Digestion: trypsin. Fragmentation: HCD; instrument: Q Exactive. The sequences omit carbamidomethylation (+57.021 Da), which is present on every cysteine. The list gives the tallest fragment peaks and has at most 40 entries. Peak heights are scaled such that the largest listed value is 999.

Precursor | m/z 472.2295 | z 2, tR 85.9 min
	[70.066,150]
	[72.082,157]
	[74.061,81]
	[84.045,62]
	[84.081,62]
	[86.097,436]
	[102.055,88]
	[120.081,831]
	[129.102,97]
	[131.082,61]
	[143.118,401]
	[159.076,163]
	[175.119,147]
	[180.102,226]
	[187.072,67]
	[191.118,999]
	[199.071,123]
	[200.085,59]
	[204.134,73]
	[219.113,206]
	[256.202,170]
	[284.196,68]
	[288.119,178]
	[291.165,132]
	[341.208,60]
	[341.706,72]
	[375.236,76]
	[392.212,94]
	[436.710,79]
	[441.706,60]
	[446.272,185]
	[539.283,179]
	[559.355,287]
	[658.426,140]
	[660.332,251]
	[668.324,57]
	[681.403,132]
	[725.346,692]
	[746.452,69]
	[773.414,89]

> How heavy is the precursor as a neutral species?
A neutral mass of 942.444 Da follows from (m/z − 1.00728) × 2.

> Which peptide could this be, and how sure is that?
AFGEFTSGK
Conf.: near certain, 99%

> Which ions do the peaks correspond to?
74.061 -> T immonium | 84.045 -> E-H2O immonium | 84.081 -> K-NH3 immonium | 102.055 -> E immonium | 120.081 -> F immonium | 129.102 -> y1-H2O | 159.076 -> int(GE-CO) | 187.072 -> int(GE) | 191.118 -> a2 | 204.134 -> y2 | 219.113 -> b2 | 291.165 -> y3 | 392.212 -> y4 | 436.710 -> y8²⁺ | 539.283 -> y5 | 668.324 -> y6 | 725.346 -> y7